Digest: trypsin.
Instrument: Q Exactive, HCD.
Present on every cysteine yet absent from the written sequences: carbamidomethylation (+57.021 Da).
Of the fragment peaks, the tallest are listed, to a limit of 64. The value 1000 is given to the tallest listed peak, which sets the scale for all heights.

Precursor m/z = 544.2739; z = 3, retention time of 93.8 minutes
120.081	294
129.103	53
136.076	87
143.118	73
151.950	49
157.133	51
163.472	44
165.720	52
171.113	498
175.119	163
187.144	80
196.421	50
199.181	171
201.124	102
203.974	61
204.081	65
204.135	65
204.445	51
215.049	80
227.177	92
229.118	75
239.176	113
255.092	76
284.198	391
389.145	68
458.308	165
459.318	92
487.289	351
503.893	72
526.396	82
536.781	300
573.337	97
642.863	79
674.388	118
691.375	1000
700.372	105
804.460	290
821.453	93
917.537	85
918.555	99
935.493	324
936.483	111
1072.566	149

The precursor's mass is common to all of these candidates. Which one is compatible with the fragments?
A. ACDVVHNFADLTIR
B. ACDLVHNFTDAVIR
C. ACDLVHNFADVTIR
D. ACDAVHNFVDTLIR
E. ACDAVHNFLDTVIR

The peptide is ACDLVHNFTDAVIR (B).

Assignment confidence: 99%
Interpreted peaks:
ion	m/z
imm. F	120.081
internal AV-CO	143.118
internal AV	171.113
y1	175.119
internal DL-CO	201.124
a2	204.081
internal DL	229.118
internal AVI	284.198
y4	458.308
y9^2	536.781
y5	573.337
y11^2	642.863
y6	674.388
y12-H2O^2	691.375
y12^2	700.372
y7	821.453
y8	935.493
y9	1072.566